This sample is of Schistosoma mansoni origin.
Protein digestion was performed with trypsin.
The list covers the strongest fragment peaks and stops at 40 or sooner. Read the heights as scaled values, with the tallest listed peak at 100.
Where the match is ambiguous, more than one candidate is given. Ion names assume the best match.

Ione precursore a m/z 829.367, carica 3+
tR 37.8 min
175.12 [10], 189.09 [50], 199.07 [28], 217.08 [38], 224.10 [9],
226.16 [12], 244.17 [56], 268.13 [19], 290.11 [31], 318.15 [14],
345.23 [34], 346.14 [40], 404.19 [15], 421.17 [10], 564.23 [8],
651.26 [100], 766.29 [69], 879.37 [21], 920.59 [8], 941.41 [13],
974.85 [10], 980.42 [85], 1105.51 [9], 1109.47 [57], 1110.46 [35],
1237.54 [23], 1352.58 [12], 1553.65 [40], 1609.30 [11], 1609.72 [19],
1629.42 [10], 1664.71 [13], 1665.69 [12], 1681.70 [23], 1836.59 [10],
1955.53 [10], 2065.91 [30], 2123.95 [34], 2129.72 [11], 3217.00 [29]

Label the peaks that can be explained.
244.17 [y2] | 404.19 [y3] | 564.23 [y4] | 651.26 [y5] | 766.29 [y6] | 879.37 [y7] | 980.42 [y8] | 1109.47 [y9] | 1237.54 [y10] | 1352.58 [y11] | 1553.65 [y13] | 1681.70 [y14] | 941.41 [y16++] | 2065.91 [y18] | 217.08 [b2] | 421.17 [b4] | 226.16 [y2-H2O] | 1664.71 [y14-NH3] | 199.07 [b2-H2O] | 346.14 [b3-H2O] | 189.09 [a2]

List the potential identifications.
DTFGPSTVQSNDKETIDSC[Carbamidomethyl]C[Carbamidomethyl]PK (0.99)

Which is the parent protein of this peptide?
Eukaryotic translation initiation factor 3 subunit J (A0A3Q0KCF8), residues 104 to 125.

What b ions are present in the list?
b2 and b4.

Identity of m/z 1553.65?
The peak at m/z 1553.65 belongs to y13, i.e. the last 13 residues (SNDKETIDSCCPK), charge 1+.